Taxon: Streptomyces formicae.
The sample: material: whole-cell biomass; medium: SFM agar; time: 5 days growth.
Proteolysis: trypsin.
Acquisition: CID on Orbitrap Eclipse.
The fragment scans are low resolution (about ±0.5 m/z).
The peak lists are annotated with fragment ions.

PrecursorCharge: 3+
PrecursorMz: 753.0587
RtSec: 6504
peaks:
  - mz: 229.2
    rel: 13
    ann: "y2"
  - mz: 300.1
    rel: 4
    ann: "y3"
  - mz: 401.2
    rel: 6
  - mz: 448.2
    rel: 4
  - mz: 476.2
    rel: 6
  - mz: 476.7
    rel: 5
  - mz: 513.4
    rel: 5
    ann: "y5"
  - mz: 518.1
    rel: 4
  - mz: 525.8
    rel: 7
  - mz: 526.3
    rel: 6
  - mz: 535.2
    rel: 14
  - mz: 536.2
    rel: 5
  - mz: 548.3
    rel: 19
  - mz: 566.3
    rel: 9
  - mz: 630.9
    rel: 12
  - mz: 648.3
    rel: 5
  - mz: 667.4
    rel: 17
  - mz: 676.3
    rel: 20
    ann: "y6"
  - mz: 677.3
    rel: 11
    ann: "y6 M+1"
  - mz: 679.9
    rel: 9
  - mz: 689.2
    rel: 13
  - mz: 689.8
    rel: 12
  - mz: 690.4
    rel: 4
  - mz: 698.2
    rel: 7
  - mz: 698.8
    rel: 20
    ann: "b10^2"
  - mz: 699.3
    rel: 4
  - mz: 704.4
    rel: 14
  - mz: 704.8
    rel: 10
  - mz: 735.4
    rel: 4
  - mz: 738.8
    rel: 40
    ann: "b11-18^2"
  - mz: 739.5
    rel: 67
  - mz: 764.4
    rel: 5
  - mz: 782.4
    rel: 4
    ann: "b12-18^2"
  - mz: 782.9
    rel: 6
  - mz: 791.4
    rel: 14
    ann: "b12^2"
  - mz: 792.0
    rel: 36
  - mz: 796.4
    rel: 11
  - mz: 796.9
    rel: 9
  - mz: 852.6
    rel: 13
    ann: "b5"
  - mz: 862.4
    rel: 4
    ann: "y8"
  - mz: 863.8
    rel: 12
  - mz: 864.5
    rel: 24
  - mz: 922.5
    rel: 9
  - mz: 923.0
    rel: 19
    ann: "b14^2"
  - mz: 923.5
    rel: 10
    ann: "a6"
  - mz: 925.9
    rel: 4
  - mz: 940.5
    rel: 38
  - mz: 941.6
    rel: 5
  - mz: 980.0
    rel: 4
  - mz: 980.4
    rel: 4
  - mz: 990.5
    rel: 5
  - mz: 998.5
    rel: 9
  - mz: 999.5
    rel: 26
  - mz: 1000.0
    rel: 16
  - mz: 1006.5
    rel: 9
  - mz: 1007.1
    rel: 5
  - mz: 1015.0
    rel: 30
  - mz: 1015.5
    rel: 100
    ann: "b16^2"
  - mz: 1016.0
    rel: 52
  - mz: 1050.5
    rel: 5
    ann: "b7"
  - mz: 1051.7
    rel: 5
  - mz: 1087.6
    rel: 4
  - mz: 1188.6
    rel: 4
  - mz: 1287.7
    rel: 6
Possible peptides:
  [TMTpro]-GVFEDVVDETVSYVNAPL - 0.90
Calculated monoisotopic mass: 2256.1486 Da
Error: +2.5 ppm
Bond coverage: 8 of 17
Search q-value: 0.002
Order not shown by the fragments: G1-D5, D8-T10, V11-S12, P17-L18